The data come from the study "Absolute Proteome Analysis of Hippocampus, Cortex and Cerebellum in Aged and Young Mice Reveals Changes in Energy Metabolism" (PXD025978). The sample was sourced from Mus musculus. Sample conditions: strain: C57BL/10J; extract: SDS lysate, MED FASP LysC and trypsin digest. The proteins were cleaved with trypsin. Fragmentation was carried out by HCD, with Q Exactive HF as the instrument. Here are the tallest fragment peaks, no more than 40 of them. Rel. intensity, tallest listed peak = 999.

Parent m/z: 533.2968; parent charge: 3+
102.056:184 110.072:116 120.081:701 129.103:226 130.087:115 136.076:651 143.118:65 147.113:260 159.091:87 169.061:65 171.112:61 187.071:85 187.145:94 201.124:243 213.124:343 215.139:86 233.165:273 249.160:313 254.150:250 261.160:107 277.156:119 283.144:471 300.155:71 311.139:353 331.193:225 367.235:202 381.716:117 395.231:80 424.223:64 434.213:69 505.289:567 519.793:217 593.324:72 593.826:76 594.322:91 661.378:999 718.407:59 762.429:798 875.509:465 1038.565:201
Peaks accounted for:
a1	102.056
imm. F	120.081
y1-H2O	129.103
y1-NH3	130.087
imm. Y	136.076
int GI-CO	143.118
y1	147.113
b2-H2O	169.061
int GI	171.112
b2	187.071
int IT-CO	187.145
int IT	215.139
int LF-CO	233.165
int YI-CO	249.160
int LF	261.160
int YI	277.156
int FY-CO	283.144
b3	300.155
int FY	311.139
y5 2+	331.193
y6 2+	381.716
b4-H2O	395.231
int LFY	424.223
y8 2+	519.793
y9 2+	593.324
y9 2+ iso1	593.826
y9 2+ iso2	594.322
y5	661.378
y6	762.429
y7	875.509
y8	1038.565
Proposed peptide: EGILFYITPNFRK (very high, 99%)
Modified residues: none
Formula: C77H116N18O19
Calculated mass: 1596.8664 Da
Precursor mass error: +1.3 ppm
Protein match: Sodium- and chloride-dependent GABA transporter 1 (Slc6a1, P31648)
Location: 266-278
Protein's organism: Mus musculus
Order not fixed by the main ion series: E1-G2, P9-R12